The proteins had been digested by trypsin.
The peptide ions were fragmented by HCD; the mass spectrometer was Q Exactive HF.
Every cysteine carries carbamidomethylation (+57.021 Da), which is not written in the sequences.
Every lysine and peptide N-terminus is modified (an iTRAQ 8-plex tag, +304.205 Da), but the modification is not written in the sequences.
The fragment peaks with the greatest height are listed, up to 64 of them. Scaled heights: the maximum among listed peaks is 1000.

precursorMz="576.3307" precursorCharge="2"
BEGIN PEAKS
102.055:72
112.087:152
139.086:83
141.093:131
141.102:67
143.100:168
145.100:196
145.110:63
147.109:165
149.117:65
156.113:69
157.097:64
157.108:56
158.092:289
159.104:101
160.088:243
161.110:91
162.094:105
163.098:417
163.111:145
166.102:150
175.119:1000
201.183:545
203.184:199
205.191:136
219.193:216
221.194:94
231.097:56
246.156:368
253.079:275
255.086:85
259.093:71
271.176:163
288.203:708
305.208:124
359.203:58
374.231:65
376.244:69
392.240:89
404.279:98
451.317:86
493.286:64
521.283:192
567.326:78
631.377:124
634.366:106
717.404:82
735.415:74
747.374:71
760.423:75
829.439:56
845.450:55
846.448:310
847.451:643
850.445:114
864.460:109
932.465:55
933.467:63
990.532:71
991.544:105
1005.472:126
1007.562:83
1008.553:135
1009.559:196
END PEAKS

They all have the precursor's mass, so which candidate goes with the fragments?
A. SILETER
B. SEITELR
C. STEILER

Choice B, SEITELR. Matching the b and y ions to the spectrum gives 3 for A, 9 for B and 5 for C.

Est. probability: 99%
Peaks accounted for: 175.119: y1, 288.203: y2, 846.448: b5-H2O, 158.092: y1-NH3, 521.283: b2, 271.176: y2-NH3, 112.087: imm(R-NH3), 631.377: y5, 864.460: b5, 634.366: b3, 392.240: b1, 717.404: b4-H2O, 567.326: prec-H2O²⁺, 760.423: y6, 735.415: b4, 102.055: imm(E), 493.286: a2, 157.108: y1-H2O